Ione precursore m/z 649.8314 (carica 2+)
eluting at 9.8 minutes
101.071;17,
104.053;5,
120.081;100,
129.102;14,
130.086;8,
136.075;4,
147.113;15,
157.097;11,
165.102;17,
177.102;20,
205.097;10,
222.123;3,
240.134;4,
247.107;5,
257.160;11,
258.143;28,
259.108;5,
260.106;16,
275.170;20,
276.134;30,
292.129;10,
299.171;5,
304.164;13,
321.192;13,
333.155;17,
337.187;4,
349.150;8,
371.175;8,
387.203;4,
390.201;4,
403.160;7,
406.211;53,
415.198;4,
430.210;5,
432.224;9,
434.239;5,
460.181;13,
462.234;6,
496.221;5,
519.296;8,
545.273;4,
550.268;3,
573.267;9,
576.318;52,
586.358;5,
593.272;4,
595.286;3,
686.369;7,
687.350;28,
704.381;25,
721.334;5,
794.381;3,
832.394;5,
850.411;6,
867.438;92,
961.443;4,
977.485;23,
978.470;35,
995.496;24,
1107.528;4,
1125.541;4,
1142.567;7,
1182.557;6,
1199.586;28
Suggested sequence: VGFQYQGIMQK
Confidence: 99%
Molecular formula: C59H91N15O16S | Monoisotopic mass: 1297.6489 Da | Precursor mass error: -0.5 ppm | Intensity explained: 82% | Bond coverage: 10 of 10 | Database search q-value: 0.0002 | Measured neutral mass: 1297.648 Da | Residues the ladder does not order: none
Marked peaks: y1 at 147.11; y2 at 275.17; y3 at 406.21; y4 at 519.30; y5 at 576.32; y6 at 704.38; y7 at 867.44; y8 at 995.50; y9 at 1142.57; y10 at 1199.59; b2 at 157.10; b3 at 304.16; b4 at 432.22; b5 at 595.29; y1-NH3 at 130.09; y2-H2O at 257.16; y2-NH3 at 258.14; y6-NH3 at 687.35; y7-NH3 at 850.41; y8-NH3 at 978.47; y9-NH3 at 1125.54; y10-NH3 at 1182.56; b4-NH3 at 415.20; a2 at 129.10; internal GF-CO at 177.10; internal GF at 205.10; internal MQ at 260.11; internal FQ at 276.13; internal QY at 292.13; internal QGI at 299.17; internal GFQ at 333.16; internal YQG at 349.15; internal QGIM at 430.21; internal YQGI at 462.23; internal GFQY at 496.22; Imm-Q at 101.07; Imm-M at 104.05; Imm-F at 120.08; Imm-Y at 136.08

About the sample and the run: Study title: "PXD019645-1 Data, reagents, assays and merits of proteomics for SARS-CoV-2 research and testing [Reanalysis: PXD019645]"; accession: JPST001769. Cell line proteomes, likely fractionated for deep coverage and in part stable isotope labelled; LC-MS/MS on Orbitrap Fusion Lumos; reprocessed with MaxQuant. The proteins had been digested by trypsin. Recorded on Orbitrap Fusion Lumos.